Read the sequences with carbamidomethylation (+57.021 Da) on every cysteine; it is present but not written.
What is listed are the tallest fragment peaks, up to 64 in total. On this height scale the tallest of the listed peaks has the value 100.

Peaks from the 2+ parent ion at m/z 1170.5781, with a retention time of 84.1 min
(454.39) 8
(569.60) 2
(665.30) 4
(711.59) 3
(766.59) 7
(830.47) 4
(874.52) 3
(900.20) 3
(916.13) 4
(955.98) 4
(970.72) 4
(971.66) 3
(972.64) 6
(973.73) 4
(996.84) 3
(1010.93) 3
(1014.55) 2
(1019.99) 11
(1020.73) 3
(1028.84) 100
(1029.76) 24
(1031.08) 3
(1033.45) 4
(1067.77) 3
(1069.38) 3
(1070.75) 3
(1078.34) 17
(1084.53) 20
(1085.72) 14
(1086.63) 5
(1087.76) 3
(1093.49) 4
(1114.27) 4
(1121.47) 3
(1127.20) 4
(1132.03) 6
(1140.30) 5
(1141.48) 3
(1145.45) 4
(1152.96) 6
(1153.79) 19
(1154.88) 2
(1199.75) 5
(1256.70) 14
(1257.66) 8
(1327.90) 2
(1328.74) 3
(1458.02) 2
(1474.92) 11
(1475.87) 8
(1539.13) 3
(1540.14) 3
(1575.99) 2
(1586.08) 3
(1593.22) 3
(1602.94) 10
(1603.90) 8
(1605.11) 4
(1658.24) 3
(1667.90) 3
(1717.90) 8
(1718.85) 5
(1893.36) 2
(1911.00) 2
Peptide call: NAVPQIDKFQDNGFTFEEIK [0.99]
Mods: none | Chemical formula: C106H158N26O34 | Calculated monoisotopic mass: 2339.1434 Da | Mass error: -0.7 ppm | Bond coverage: 11 of 19 | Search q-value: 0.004 | Precursor neutral mass: 2339.142 Da | Termini: one end was not made by the enzyme | Order taken from the database: N1-A2, P4-Q5, G13-F14, T15-K20
Peak annotations:
- y6, 766.59
- y15(2+), 916.13
- y8, 970.72
- y8 M+1, 971.66
- b9-NH3, 996.84
- y17-H2O(2+), 1019.99
- y17(2+), 1028.84
- y9-NH3, 1067.77
- y18(2+), 1078.34
- y9, 1084.53
- y9 M+1, 1085.72
- y10, 1199.75
- b11, 1256.70
- b11 M+1, 1257.66
- y11, 1327.90
- y12, 1474.92
- y12 M+1, 1475.87
- y13, 1602.94
- y13 M+1, 1603.90
- y14, 1717.90
- y14 M+1, 1718.85

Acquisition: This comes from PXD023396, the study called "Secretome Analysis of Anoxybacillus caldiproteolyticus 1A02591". Sample origin: Thermaerobacillus caldiproteolyticus. Secreted proteases of a thermophilic deep-sea hydrothermal vent bacterium were surveyed to understand its role in organic nitrogen degradation. The strain was grown in casein medium and the culture supernatant proteome was analysed in a single run. Sample details: strain: 1A02591; material: culture supernatant (secretome); medium: casein medium (0.3% casein, 0.2% yeast extract, artificial seawater, pH 7.5); time: 12 h growth at 55°C; extract: TCA/acetone precipitated proteins, trypsin digest; genome: JAEILW000000000. Proteins were digested with trypsin. Fragment spectra were generated by CID and measured on LTQ Orbitrap Elite. Fragment m/z values are accurate only to about 0.5.